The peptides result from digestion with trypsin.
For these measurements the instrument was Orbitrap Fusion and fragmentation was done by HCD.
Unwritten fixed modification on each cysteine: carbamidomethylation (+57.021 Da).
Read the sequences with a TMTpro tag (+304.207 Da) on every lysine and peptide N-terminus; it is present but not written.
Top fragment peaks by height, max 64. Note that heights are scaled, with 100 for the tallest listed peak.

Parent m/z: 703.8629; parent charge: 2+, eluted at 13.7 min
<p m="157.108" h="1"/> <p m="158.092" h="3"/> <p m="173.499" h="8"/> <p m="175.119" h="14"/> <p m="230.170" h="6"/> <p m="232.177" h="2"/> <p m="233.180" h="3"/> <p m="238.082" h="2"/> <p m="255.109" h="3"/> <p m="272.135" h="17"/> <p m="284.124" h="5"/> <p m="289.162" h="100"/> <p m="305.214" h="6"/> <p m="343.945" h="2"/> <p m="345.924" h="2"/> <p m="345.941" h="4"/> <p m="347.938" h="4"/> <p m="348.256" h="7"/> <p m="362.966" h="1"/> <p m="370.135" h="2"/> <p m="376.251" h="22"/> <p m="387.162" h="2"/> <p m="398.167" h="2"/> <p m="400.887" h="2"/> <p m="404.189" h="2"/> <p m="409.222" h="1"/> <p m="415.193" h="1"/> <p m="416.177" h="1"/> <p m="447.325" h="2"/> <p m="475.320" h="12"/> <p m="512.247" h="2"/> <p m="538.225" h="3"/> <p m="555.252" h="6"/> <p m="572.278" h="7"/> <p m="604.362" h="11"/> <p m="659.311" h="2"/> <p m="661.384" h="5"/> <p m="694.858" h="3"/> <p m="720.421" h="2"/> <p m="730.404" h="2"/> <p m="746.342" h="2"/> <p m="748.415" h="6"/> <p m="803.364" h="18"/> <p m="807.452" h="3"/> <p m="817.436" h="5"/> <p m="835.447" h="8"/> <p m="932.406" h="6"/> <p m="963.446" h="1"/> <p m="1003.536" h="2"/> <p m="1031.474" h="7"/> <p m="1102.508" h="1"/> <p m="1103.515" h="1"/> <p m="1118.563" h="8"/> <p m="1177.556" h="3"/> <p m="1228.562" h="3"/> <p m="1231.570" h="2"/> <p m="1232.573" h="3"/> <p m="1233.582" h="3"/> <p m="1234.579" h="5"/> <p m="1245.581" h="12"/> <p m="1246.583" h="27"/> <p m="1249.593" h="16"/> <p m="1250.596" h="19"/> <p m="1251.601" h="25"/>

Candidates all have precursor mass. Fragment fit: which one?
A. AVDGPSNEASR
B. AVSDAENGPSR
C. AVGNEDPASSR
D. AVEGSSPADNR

Answer: D
b and y ions matched: 5 for A, 7 for B, 5 for C and 17 for D.

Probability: 99%
Fragment matches:
- y1-H2O, 157.108
- y1-NH3, 158.092
- y1, 175.119
- y2-NH3, 272.135
- int PAD, 284.124
- y2, 289.162
- cleaved tag, 305.214
- a1, 348.256
- b1, 376.251
- y3-NH3, 387.162
- int PADN, 398.167
- y3, 404.189
- a2, 447.325
- b2, 475.320
- y5-NH3, 555.252
- y5, 572.278
- b3, 604.362
- y6, 659.311
- b4, 661.384
- p-H2O^2, 694.858
- a5, 720.421
- b5-H2O, 730.404
- y7, 746.342
- b5, 748.415
- y8, 803.364
- a6, 807.452
- b6-H2O, 817.436
- b6, 835.447
- y9, 932.406
- b8, 1003.536
- y10, 1031.474
- b9, 1118.563